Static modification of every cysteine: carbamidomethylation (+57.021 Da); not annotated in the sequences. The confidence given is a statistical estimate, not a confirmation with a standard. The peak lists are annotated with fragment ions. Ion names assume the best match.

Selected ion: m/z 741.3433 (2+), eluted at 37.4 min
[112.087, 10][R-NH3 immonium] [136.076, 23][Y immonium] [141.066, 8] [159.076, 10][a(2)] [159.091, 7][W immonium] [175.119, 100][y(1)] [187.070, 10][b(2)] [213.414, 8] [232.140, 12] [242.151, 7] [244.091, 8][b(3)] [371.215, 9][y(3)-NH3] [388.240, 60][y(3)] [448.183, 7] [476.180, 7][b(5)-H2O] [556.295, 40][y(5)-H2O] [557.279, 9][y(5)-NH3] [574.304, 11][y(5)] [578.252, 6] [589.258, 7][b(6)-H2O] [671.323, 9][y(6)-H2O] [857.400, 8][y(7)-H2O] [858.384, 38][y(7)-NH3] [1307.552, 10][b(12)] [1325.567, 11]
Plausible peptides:
- GEGSYLWDADGRR | 90%
PTMs: none
Formula: C63H92N20O22
Calculated mass: 1480.6695 Da
Error: +1.7 ppm
Intensity explained: 86%
Backbone bonds with an ion: 5 of 12
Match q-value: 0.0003

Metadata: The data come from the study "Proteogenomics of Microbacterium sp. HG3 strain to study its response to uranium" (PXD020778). The sample material stems from Microbacterium sp. Sample details: strain: HG3. The peptides come from proteins digested with trypsin. Recorded on Q Exactive HF.